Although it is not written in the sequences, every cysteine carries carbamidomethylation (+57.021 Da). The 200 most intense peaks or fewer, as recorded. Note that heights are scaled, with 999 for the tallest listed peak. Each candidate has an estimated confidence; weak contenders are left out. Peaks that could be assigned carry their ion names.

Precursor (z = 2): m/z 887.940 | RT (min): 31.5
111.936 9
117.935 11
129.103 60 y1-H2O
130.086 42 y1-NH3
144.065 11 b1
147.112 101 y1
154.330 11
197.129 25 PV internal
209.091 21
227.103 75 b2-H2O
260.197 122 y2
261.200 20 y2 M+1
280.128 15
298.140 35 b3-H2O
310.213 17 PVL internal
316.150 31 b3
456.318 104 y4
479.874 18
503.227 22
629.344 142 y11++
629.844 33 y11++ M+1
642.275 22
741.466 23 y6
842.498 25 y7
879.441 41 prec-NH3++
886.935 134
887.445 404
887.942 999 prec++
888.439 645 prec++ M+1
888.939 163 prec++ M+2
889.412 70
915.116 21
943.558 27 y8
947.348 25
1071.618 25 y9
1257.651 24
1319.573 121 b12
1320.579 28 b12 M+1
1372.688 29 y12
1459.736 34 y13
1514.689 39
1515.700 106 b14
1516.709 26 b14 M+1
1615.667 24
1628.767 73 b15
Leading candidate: (ac)-TTASDGEQTTREPVLK
Match probability: 90%
Molecular formula: C73H123N21O30
Monoisotopic mass: 1773.8745 Da
Explained intensity: 79%
From protein: Metallophosphoesterase 1 (MPPE1, Q53F39)
Species: Homo sapiens
Residues the ladder does not order: T2-A3, G6-E7, R11-E12, P13-V14

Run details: The specimen is from Homo sapiens. The proteins underwent trypsin digestion. Fragmentation mode: HCD.